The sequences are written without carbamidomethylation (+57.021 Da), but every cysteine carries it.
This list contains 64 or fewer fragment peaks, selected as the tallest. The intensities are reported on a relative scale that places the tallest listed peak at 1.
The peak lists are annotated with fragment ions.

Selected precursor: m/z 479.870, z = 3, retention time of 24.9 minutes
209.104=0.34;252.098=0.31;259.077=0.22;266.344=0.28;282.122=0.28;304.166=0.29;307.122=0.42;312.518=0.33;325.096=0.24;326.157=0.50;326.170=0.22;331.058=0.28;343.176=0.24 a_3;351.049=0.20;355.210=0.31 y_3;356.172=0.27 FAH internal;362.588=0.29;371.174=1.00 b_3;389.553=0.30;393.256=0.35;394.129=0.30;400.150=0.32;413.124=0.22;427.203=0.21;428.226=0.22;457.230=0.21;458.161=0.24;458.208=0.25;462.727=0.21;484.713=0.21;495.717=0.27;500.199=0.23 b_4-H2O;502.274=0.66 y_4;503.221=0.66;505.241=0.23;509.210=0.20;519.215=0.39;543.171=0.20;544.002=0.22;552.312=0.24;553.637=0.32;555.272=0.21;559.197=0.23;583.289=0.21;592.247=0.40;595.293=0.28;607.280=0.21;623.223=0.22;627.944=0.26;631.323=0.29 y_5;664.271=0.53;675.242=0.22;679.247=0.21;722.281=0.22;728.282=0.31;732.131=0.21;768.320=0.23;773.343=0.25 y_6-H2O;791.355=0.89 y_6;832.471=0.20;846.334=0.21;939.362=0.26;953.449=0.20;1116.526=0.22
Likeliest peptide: CPLM[Oxidation]ECEFAHK [0.99]
Mods: oxidation on M4; Calculated mass: 1436.5887 Da; Share of listed intensity explained: 22%; Cleavages seen: 5 of 10; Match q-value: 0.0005; Source protein: Antihemorrhagic factor cHLP-B-like (fetub, A0A8C9YDK9); Precursor neutral mass: 1436.588 Da; Order not shown by the fragments: C1-L3, M4-E5, A9-K11

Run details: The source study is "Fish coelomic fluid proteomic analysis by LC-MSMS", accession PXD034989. Digestion enzyme: trypsin. The data come from timsTOF Pro.